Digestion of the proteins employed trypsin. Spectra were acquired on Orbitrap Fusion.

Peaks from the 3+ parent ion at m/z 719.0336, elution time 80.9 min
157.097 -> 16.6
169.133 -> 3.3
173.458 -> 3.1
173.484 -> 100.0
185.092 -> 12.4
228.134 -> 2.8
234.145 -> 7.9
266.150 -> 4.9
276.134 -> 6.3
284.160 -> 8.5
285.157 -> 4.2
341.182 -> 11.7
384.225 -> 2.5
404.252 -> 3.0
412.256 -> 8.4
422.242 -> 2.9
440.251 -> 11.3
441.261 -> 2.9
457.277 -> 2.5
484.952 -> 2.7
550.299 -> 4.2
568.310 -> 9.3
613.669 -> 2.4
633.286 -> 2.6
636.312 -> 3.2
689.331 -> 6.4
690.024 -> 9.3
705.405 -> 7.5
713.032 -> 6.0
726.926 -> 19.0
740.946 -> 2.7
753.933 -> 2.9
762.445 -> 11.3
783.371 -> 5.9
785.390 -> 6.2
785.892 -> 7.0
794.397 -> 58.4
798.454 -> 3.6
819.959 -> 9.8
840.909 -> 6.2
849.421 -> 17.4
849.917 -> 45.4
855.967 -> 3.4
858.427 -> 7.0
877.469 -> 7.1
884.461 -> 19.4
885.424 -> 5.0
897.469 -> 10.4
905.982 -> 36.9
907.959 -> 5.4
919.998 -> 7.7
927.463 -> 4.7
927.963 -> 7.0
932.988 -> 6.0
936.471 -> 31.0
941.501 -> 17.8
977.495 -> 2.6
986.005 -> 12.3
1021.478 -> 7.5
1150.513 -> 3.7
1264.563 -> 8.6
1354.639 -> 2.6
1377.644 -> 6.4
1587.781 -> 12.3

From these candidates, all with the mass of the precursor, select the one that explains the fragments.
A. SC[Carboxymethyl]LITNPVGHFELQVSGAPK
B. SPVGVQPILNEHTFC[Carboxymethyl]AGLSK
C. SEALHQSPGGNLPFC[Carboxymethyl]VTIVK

B (SPVGVQPILNEHTFC[Carboxymethyl]AGLSK). Matched b and y ions: 1 for A, 20 for B and 0 for C.

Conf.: 99%
Fragment assignments: a2 157.097; b2 185.092; int(VQ) 228.134; y2 234.145; b3-H2O 266.150; b3 284.160; int(GVQ) 285.157; b4 341.182; int(VGVQ) 384.225; y4 404.252; a5 412.256; b5-H2O 422.242; b5 440.251; y5-H2O 457.277; b6-H2O 550.299; b6 568.310; y12++ 689.331; y19+++ 690.024; precursor-H2O+++ 713.032; y7 783.371; y14-H2O++ 785.390; y14-H2O++ isotope 785.892; y14++ 794.397; b15++ 840.909; y15-H2O++ 849.421; y15-NH3++ 849.917; y15++ 858.427; y16++ 907.959; y17-H2O++ 927.463; y17-NH3++ 927.963; y17++ 936.471; y18-NH3++ 977.495; y18++ 986.005; y9 1021.478; y10 1150.513; y11 1264.563; y12 1377.644; y14 1587.781